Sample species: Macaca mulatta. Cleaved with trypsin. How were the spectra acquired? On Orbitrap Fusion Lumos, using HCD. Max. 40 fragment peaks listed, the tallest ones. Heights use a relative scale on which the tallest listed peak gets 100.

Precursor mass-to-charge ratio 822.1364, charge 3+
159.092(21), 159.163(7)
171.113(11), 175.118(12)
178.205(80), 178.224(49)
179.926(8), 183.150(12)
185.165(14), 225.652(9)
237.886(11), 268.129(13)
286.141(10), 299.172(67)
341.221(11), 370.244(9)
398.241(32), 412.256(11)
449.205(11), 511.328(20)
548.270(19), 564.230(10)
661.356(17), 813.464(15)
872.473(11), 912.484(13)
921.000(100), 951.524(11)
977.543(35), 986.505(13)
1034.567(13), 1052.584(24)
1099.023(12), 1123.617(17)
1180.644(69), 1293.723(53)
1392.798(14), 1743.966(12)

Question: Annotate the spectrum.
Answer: 921.000: y17++, 1180.644: y11+, 299.172: b3+, 1293.723: y12+, 977.543: y18++, 398.241: b4+, 1052.584: y9+, 511.328: b5+, 548.270: int(PSTYV), 1123.617: y10+, 661.356: int(PSTYVL), 1392.798: y13+, 268.129: int(PST-H2O), 1034.567: y9-H2O+, 912.484: y17-NH3++, 175.118: y1+, 341.221: int(QVI), 171.113: b2+, 449.205: int(PSTY), 412.256: int(AQVI), 872.473: y16++, 286.141: int(PST), 370.244: a4+

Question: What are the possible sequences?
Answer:
- VAQVIIPSTYVLGATNHDIALLR, 99%

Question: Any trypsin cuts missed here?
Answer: Zero.

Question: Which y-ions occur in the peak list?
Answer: y1, y9, y10, y11, y12, y13, y16, y17 and y18.